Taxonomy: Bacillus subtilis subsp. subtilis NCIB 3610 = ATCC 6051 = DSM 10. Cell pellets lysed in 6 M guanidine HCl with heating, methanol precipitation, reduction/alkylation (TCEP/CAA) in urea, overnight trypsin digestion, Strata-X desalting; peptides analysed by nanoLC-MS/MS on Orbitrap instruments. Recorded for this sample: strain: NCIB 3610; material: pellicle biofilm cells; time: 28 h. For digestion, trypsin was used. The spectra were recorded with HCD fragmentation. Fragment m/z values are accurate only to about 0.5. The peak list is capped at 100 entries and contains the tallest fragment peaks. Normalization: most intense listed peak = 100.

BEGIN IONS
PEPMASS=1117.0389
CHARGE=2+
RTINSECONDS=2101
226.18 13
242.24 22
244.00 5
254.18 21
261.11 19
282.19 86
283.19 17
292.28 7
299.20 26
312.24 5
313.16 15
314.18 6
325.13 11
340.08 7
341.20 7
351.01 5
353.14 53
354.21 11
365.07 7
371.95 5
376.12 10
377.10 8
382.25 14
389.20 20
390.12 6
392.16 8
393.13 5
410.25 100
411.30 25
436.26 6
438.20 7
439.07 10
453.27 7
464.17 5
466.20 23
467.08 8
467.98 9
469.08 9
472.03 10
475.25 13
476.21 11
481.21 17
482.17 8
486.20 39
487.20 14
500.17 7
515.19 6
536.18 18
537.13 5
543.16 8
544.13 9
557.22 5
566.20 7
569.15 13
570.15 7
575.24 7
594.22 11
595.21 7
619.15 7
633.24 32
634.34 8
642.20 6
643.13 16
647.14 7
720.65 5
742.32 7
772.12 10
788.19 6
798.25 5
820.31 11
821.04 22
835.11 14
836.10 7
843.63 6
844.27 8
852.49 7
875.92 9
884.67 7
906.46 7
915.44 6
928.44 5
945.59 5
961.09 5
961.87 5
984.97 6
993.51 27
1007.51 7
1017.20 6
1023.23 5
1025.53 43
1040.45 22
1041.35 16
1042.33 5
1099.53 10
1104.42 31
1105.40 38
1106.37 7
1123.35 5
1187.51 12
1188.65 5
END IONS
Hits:
1. AIPAIQPYQM[Oxidation]PTASDM[Oxidation]PQNK (confident)
Mods: oxidation on M10 and oxidation on M16; Calculated mass: 2232.0555 Da; Mass error: +3.5 ppm; Matched intensity: 32%; From protein: Isochorismatase (dhbB, P45743); Protein positions: 2-21; Organism: Bacillus subtilis
Annotation:
254.18 a3
261.11 y2
282.19 b3
325.13 a4
353.14 b4
354.21 b4 iso1
389.20 y3
390.12 y3 iso1
438.20 a5
466.20 b5
467.08 b5 iso1
486.20 y4
487.20 y4 iso1
594.22 b6
633.24 y5
634.34 y5 iso1
820.31 y14^2
906.46 y8
1007.51 y9
1104.42 y10